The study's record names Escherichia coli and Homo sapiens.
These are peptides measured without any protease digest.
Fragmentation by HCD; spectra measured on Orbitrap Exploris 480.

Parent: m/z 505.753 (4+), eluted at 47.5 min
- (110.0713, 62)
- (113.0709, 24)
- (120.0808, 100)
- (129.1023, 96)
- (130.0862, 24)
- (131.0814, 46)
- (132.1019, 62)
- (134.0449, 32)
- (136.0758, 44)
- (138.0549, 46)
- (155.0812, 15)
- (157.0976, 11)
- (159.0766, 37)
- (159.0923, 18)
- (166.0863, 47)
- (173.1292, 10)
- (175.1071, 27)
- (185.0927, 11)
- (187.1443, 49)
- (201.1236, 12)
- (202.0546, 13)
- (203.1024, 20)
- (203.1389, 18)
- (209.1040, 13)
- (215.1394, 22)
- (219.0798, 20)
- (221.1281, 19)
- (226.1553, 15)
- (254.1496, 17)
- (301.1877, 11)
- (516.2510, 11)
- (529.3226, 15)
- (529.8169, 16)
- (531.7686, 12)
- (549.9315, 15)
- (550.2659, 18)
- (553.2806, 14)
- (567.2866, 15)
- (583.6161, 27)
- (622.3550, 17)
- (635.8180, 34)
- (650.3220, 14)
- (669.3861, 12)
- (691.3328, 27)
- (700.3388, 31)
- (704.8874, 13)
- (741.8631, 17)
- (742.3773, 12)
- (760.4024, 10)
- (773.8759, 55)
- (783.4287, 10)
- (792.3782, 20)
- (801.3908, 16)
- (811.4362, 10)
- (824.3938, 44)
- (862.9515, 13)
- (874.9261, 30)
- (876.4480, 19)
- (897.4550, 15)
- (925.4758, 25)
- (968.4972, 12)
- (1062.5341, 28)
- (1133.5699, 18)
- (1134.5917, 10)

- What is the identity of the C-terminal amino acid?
  F = phenylalanine.

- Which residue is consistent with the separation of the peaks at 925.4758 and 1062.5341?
  The spacing of 137.0583 matches histidine (H), whose residue mass is 137.0589.

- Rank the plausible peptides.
  GTITTFEHAHNMRVMKF, very high, 99%

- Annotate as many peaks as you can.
  H immonium at 110.0713; F immonium at 120.0808; a(2) at 131.0814; b(2) at 159.0766; y(1) at 166.0863; internal TT-CO at 175.1071; internal TT-H2O at 185.0927; internal TI-CO at 187.1443; internal TT at 203.1024; internal HA at 209.1040; internal TI at 215.1394; b(3)-H2O at 254.1496; y(12)+++ at 516.2510; y(8)++ at 531.7686; y(13)+++ at 549.9315; y(13)+++ 13C at 550.2659; y(9)++ at 567.2866; y(14)+++ at 583.6161; y(10)++ at 635.8180; y(11)-H2O++ at 691.3328; y(11)++ at 700.3388; y(12)++ at 773.8759; y(6) at 811.4362; y(13)++ at 824.3938; y(14)++ at 874.9261; y(7) at 925.4758; y(8) at 1062.5341; y(9) at 1133.5699